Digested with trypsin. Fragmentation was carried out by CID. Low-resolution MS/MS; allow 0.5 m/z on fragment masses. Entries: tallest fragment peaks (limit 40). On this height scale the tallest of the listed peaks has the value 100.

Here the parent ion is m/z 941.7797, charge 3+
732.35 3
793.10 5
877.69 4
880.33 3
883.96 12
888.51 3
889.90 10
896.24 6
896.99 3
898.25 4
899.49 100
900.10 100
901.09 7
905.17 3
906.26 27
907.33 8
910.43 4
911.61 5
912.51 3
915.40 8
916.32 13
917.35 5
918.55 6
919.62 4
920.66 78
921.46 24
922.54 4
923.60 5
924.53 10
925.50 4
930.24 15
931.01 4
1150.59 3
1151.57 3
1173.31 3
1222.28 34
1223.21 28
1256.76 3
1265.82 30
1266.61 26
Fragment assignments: y14++ at 880.33; b23+++ or y23-H2O+++ at 883.96; y23+++ at 889.90; b16++ at 915.40; y21++ at 1222.28; y22++ at 1265.82
Interpretation: (+57.02)-VHSPSGALEEC(+57.02)YVTEIDQDKYAVR (very low) or VH(+57.02)SPSGALEEC(+57.02)YVTEIDQDKYAVR (very low)
These differ only in where the modification sits.
Measured neutral mass: 2822.317 Da